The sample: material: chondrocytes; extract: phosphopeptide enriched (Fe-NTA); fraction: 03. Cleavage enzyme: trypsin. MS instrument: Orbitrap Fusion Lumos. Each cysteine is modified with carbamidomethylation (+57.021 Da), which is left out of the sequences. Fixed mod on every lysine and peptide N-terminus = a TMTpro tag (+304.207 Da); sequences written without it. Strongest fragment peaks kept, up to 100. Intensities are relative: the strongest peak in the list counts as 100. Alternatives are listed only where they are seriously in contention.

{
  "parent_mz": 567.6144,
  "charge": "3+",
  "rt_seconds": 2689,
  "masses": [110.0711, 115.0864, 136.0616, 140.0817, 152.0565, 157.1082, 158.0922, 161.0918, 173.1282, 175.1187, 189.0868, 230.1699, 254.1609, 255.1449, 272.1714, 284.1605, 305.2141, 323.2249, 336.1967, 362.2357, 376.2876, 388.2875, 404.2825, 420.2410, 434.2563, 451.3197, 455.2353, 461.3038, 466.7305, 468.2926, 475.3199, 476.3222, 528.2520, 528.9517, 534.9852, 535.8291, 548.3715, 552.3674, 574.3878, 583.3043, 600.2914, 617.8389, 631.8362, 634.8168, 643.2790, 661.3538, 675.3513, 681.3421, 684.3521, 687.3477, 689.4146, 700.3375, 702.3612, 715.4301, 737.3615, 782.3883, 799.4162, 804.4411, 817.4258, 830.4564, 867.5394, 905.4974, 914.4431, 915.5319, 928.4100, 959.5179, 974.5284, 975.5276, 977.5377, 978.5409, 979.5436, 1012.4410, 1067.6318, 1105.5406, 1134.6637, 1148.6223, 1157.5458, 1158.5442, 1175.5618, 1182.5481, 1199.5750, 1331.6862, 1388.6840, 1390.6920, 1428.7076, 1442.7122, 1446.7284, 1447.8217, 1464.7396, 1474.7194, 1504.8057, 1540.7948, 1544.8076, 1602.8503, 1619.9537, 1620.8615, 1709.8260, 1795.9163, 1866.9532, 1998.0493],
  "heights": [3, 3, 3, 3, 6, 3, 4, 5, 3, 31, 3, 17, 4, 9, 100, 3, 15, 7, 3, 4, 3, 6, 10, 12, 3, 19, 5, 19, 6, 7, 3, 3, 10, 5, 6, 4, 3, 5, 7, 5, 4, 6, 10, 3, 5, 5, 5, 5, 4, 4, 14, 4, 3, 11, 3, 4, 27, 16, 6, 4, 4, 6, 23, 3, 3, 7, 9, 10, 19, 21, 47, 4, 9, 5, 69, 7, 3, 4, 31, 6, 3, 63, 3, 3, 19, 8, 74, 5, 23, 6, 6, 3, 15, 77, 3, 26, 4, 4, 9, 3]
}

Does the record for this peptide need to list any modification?
Yes, the following: phosphorylation on S10.

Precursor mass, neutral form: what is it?
1699.821 Da, the result of (m/z minus 1.00728) times 3.

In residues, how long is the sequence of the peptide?
Its length is 12 residues.

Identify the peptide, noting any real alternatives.
VGIDDTSRNS[Phospho]PR - 0.99

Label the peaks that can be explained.
- y1 +R, 175.1187
- y2 +P, 272.1714
- b1 +V, 404.2825
- b2 +G, 461.3038
- b3 +I, 574.3878
- b4 +D, 689.4146
- b5 +D, 804.4411
- b6 +T, 905.4974
- b8 +SR, 1148.6223
- b9++ +N, 631.8362
- y1-H2O, 157.1082
- y1-NH3, 158.0922
- y2-H2O, 254.1609
- y2-NH3, 255.1449
- y4-H3PO4, 455.2353
- y7-H3PO4, 799.4162
- y8-H3PO4, 914.4431
- y11-H3PO4, 1199.5750
- y11-H3PO4++, 600.2914
- b10-H3PO4, 1331.6862
- a1, 376.2876
- tag ion, 305.2141

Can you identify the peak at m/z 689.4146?
The peak at m/z 689.4146 is assigned to b4, which represents the first 4 residues (VGID), charge 1+.

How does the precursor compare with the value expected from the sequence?
The m/z calculates to 567.6144, so the error is -0.1 ppm.

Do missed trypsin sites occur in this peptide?
Yes, 1: after R8.